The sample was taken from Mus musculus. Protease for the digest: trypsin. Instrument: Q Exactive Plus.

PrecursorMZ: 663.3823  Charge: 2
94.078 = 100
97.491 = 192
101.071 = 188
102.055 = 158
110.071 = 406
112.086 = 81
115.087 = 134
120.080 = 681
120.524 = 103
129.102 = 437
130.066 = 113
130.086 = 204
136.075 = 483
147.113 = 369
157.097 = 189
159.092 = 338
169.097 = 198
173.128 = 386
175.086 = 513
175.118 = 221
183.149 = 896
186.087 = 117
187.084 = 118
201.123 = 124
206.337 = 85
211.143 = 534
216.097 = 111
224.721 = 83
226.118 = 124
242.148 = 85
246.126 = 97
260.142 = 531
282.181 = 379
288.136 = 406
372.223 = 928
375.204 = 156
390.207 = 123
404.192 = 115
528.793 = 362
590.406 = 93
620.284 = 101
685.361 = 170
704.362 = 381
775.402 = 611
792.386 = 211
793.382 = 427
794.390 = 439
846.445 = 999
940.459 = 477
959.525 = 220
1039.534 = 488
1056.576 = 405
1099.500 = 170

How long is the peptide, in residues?
The peptide has 13 residues.

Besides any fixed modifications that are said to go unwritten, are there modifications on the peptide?
None to report.

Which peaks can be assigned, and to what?
Imm-Q 101.071, Imm-F 120.080, a2 129.102, y1-NH3 130.086, y1 147.113, b2 157.097, internal PLA 282.181, y3 372.223, internal AGFQ 404.192, y10++ 528.793, y6 704.362, y7 775.402, y8 846.445, y9 959.525, y10-NH3 1039.534, y10 1056.576

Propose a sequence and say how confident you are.
VGLPLAAGFQPQK
Confidence in the match: secure

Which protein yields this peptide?
Tectonic-1 (Tctn1, Q8BZ64), residues 392 to 404.

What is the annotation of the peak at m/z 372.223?
That's y3 at m/z 372.223, in other words the last 3 residues (PQK), charge 1+.